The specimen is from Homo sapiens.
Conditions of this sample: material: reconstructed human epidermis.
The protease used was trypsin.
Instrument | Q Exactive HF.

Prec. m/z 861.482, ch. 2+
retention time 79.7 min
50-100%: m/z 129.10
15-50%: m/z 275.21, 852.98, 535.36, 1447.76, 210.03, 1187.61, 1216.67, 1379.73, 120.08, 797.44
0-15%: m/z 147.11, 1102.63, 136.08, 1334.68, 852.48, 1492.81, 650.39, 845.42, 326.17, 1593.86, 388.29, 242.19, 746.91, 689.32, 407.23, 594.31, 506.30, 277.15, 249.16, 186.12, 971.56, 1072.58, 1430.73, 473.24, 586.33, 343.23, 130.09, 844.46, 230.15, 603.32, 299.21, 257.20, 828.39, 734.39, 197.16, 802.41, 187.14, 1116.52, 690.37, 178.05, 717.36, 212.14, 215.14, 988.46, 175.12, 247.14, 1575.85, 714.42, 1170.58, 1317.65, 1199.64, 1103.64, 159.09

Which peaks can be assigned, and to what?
{"147.11": "y1 +K", "275.21": "y2 +K", "388.29": "y3 +L", "535.36": "y4 +F", "650.39": "y5 +D", "1102.63": "y9", "1216.67": "y10 +N", "1379.73": "y11 +Y", "690.37": "y11^2+", "1492.81": "y12 +L", "746.91": "y12^2+", "1593.86": "y13 +T", "797.44": "y13^2+", "230.15": "b2 +KT", "343.23": "b3 +L", "506.30": "b4 +Y", "734.39": "b6 +NN", "1072.58": "b9 +QPI", "1187.61": "b10 +D", "594.31": "b10^2+", "1334.68": "b11 +F", "1447.76": "b12 +L", "1575.85": "b13 +K", "129.10": "y1-H2O", "130.09": "y1-NH3", "257.20": "y2-H2O", "971.56": "y8-NH3", "1199.64": "y10-NH3", "212.14": "b2-H2O", "603.32": "b5-NH3", "717.36": "b6-NH3", "845.42": "b7-NH3", "1170.58": "b10-NH3", "1317.65": "b11-NH3", "1430.73": "b12-NH3", "852.48": "prec-H2O^2+", "852.98": "prec-NH3^2+", "187.14": "int TL-CO", "215.14": "int TL", "242.19": "int LK", "249.16": "int LY-CO", "277.15": "int LY", "326.17": "int PID", "473.24": "int PIDF", "586.33": "int PIDFL", "120.08": "immonium F", "136.08": "immonium Y"}

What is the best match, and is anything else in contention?
KTLYNNQPIDFLKK
Estimated probability: 0.99

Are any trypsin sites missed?
2 in total, after K1 and K13.

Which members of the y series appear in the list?
y1, y2, y3, y4, y5, y9, y10, y11, y12 and y13.

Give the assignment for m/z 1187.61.
That's b10 at m/z 1187.61, in other words the first 10 residues (KTLYNNQPID), charge 1+.

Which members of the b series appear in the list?
b2, b3, b4, b6, b9, b10, b11, b12 and b13.